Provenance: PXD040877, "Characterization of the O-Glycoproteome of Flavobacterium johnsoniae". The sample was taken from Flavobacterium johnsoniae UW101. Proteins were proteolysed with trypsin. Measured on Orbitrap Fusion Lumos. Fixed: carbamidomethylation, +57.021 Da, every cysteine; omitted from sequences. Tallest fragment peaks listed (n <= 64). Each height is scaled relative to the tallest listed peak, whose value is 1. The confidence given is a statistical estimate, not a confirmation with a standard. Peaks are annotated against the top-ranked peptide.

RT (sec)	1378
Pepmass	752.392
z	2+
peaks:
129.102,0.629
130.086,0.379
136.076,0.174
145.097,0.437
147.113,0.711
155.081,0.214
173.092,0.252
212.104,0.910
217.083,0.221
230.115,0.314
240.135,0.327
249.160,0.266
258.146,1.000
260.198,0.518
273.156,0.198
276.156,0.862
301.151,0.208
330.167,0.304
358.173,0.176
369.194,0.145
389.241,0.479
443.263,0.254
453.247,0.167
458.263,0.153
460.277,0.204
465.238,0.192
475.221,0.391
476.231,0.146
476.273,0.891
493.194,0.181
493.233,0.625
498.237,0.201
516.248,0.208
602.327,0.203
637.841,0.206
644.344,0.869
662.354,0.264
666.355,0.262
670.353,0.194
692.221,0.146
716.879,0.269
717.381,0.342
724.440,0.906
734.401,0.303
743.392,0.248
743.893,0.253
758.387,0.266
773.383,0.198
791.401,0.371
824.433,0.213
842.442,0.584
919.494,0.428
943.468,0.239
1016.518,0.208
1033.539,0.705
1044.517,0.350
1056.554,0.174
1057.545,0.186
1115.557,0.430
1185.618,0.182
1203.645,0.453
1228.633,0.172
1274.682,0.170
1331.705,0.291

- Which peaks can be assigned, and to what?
  147.11 = y_1, 276.16 = y_2, 389.24 = y_3, 460.28 = y_4, 662.35 = y_5, 791.40 = y_6, 919.49 = y_7, 1033.54 = y_8, 1203.65 = y_10, 602.33 = y_10^2, 1274.68 = y_11, 637.84 = y_11^2, 1331.71 = y_12, 666.36 = y_12^2, 716.88 = y_13^2, 173.09 = b_2, 230.12 = b_3, 301.15 = b_4, 358.17 = b_5, 842.44 = b_9, 1044.52 = b_10, 1115.56 = b_11, 1228.63 = b_12, 129.10 = y_1-18, 130.09 = y_1-17, 258.15 = y_2-18, 644.34 = y_5-18, 773.38 = y_6-18, 1016.52 = y_8-17, 1185.62 = y_10-18, 155.08 = b_2-18, 212.10 = b_3-18, 453.25 = b_6-18, 824.43 = b_9-18, 145.10 = a_2, 273.16 = a_4, 743.39 = precursor-18^2, 743.89 = precursor-17^2, 516.25 = internal-EW(ox)AI, 717.38 = y_13^2 13C

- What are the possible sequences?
  ATGAGLNKEW(ox)AIEK 90%

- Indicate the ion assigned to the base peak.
  The ion y_2-18 gives the peak at m/z 258.146; it corresponds to the last 2 residues (EK), charge 1+ after loss of water.

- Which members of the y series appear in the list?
  y1, y2, y3, y4, y5, y6, y7, y8, y10, y11, y12 and y13.